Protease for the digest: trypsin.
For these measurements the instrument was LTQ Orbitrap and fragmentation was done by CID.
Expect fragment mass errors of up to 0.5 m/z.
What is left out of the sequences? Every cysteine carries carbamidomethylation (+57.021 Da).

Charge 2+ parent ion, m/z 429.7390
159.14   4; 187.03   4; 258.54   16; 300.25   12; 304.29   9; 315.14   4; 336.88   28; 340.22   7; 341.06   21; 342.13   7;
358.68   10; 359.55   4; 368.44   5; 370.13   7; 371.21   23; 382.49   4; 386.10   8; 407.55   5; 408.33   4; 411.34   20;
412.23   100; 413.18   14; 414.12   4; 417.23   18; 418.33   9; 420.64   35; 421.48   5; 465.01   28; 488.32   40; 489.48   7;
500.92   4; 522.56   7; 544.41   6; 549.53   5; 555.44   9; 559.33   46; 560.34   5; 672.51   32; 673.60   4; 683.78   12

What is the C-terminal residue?
Arginine, written R.

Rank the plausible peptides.
  GEIAAIER (prob. 0.99)

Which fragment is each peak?
a2+ at 159.14; b2+ at 187.03; b3+ at 300.25; y2+ at 304.29; y6++ at 336.88; b4+ at 371.21; y3+ at 417.23; precursor-H2O++ at 420.64; y4+ at 488.32; y4+ M+1 at 489.48; b6+ at 555.44; y5+ at 559.33; y5+ M+1 at 560.34; y6+ at 672.51; y6+ M+1 at 673.60